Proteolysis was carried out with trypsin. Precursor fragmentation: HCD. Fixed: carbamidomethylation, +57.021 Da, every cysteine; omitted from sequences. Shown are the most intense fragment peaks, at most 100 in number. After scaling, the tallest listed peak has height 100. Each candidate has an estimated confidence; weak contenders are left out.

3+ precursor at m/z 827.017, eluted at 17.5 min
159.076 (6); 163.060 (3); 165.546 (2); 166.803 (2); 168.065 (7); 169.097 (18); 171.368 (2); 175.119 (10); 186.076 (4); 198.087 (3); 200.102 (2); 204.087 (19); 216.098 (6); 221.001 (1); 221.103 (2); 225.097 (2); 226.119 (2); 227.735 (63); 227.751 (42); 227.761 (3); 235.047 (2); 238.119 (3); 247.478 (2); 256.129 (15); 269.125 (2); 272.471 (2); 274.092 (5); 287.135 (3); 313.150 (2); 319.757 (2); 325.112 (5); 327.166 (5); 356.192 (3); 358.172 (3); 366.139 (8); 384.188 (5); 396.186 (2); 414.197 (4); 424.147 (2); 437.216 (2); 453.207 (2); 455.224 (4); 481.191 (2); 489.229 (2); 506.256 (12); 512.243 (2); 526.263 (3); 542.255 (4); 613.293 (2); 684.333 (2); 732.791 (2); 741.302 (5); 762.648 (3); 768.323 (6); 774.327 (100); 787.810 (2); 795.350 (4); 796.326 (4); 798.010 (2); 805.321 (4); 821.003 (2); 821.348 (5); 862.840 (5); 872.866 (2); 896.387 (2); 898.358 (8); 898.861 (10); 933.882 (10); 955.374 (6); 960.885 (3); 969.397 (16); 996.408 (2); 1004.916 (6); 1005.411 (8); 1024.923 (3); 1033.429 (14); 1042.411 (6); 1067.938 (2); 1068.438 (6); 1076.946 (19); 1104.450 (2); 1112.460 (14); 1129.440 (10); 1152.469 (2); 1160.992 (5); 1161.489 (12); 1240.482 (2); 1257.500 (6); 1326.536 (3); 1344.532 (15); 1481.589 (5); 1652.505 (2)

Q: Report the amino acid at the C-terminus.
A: Arginine, written R.

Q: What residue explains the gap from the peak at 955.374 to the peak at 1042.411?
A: Taking the difference yields 87.037, in agreement with serine (S), residue mass 87.032.

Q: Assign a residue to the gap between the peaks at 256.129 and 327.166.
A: The residue mass of alanine (A) is 71.037, which matches the gap of 71.037.

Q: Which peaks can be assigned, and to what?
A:
y1	175.12
y4	506.26
y7	795.35
y8	955.37
y9	1042.41
y10	1129.44
y11	1257.50
y12	1344.53
y13	1481.59
y13++	741.30
y14++	805.32
y15++	862.84
y16++	898.36
y17++	933.88
y18++	969.40
y19++	1004.92
y20++	1033.43
y21++	1076.95
y22++	1112.46
y23++	1160.99
y23+++	774.33
y24+++	798.01
b2	159.08
b3	256.13
b4	327.17
b5	414.20
b7	542.26
b8	613.29
b9	684.33
y2-NH3	287.14
y4-NH3	489.23
y11-NH3	1240.48
y12-H2O	1326.54
y13-NH3++	732.79
y14-H2O++	796.33
y18-NH3++	960.89
y19-NH3++	996.41
y20-NH3++	1024.92
y21-H2O++	1067.94
y21-NH3++	1068.44
y23-NH3++	1152.47
b3-H2O	238.12
b5-H2O	396.19
b6-H2O	453.21
prec-NH3+++	821.35
internal AP	169.10
internal SQ-H2O	198.09
internal GAA	200.10
internal SQ	216.10
internal HS	225.10
internal PASG	313.15
internal PASGA	384.19
internal PASGAA	455.22
y16++ 13C	898.86
y19++ 13C	1005.41
y23++ 13C	1161.49

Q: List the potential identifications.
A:
  SAPASGAAAADQHSQSSCSSDTTER | firm